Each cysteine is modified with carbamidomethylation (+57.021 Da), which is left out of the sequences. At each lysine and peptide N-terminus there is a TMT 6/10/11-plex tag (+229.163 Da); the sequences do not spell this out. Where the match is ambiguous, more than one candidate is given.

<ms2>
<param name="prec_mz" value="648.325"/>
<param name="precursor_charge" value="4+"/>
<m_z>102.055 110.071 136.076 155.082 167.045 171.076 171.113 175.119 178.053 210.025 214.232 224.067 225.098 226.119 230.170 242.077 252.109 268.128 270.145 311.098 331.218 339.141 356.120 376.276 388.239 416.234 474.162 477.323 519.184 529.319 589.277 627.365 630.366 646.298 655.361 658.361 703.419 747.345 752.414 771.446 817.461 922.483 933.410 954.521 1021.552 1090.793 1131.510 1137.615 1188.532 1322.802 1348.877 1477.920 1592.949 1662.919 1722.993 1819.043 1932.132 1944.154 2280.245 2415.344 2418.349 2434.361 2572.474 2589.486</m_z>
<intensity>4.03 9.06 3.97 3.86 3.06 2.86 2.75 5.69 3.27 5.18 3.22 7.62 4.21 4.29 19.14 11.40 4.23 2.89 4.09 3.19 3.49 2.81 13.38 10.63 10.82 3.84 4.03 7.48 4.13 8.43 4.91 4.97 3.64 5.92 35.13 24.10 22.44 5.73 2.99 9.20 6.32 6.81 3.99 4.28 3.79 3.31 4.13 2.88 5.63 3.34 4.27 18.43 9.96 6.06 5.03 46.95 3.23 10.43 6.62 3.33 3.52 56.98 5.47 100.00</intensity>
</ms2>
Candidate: TGPP[Oxidation]GPP[Oxidation]GVVGPQGPTGETGPMGER (prob. 70%) / another sequence or form (prob. 30%)
Precursor neutral mass: 2589.271 Da
Ion assignments:
y1 +R: 175.119
y5: 589.277
y6 +G: 646.298
y7 +T: 747.345
y9 +GE: 933.410
y11 +PT: 1131.510
y12 +G: 1188.532
b1 +T: 331.218
b2 +G: 388.239
b5 +PP[Oxidation]G: 655.361
b6 +P: 752.414
b8 +P[Oxidation]G: 922.483
b9 +V: 1021.552
a5: 627.365
imm(E): 102.055
cleaved tag: 230.170

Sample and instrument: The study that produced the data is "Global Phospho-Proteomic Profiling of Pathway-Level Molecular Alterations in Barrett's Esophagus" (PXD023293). The sample was taken from Homo sapiens. Conditions of this sample: material: esophageal biopsy; multiplexed: Barrett's esophagus, paired adjacent normal and non-Barrett's control biopsies. The protease here was trypsin. The peptides were measured on Q Exactive HF-X. Charge deconvolution was applied to those fragments whose charge was readable.